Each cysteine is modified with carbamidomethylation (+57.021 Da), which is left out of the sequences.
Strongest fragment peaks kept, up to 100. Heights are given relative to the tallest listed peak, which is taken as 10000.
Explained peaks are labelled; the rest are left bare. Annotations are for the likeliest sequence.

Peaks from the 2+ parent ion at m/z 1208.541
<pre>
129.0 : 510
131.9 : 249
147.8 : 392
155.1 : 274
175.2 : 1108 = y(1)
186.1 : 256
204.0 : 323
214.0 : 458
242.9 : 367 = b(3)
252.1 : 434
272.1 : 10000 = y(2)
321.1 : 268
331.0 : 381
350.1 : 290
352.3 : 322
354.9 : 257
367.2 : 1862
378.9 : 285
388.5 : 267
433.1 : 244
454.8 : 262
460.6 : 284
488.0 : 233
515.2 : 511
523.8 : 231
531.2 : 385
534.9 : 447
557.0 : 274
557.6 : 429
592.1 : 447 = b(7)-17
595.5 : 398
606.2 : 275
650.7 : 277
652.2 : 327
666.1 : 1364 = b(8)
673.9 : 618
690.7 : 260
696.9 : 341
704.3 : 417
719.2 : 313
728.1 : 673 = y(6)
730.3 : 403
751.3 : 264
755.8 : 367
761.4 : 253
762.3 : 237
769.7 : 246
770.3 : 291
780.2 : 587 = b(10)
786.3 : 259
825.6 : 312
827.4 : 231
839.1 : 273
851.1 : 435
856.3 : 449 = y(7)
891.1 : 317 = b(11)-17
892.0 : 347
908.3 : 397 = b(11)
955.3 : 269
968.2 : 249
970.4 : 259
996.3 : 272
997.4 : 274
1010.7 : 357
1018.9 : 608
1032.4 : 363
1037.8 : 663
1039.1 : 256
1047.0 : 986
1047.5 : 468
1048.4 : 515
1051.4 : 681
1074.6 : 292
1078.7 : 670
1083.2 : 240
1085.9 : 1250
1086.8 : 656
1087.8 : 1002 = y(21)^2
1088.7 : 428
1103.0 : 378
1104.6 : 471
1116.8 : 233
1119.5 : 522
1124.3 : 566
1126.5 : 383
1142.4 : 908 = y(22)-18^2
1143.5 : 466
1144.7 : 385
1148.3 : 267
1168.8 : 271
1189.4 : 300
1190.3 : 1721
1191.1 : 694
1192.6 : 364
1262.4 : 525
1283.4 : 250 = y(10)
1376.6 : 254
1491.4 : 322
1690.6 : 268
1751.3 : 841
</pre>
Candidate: GGQPGPDGGGQPGAYTYQFHGDPR
Assignment confidence: 0.90
Monoisotopic mass: 2415.0628 Da
Share of listed intensity explained: 33%
Cleavages seen: 9 of 23
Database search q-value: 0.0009
Species: Drosophila melanogaster

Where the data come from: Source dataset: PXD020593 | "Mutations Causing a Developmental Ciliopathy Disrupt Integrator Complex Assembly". Species listed for the study: Drosophila melanogaster and Homo sapiens. The sample was digested using trypsin. The mass spectrometer used for acquisition was Orbitrap Fusion. Fragment masses are of low resolution, good to about 0.5 m/z.